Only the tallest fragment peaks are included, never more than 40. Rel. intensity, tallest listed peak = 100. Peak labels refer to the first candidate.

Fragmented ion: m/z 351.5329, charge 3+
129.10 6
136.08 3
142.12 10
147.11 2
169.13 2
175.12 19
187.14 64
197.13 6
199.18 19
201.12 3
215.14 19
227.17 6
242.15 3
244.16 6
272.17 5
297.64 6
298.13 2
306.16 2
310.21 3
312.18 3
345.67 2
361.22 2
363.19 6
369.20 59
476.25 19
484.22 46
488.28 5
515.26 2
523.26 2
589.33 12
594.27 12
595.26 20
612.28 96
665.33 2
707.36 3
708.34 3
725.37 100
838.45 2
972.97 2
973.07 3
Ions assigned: 175.12 -> y1 +R; 312.18 -> y2 +H; 369.20 -> y3 +G; 484.22 -> y4 +D; 612.28 -> y5 +Q; 725.37 -> y6 +I; 363.19 -> y6^2; 838.45 -> y7 +I; 215.14 -> b2 +IT; 594.27 -> y5-H2O; 595.26 -> y5-NH3; 297.64 -> y5-H2O^2; 298.13 -> y5-NH3^2; 707.36 -> y6-H2O; 708.34 -> y6-NH3; 197.13 -> b2-H2O; 310.21 -> b3-H2O; 187.14 -> a2; 199.18 -> int II-CO; 227.17 -> int II; 242.15 -> int IQ
Match: ITIIQDGHR (99%)
Modifications: none
Formula: C45H77N15O14
Precursor error: -0.5 ppm
Matched intensity: 84%
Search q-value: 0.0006
Protein: Protein kinase domain-containing protein (SS50377_18364, V6LC62)
Location: 155-163
Precursor neutral mass: 1051.577 Da
Order taken from the database: I1-T2

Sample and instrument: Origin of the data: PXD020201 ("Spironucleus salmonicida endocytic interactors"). The sample analysed here came from Spironucleus salmonicida. The sample: extract: native anti-HA co-immunoprecipitation eluate. The enzyme used for digestion was trypsin. Instrument of acquisition: Orbitrap Fusion Lumos.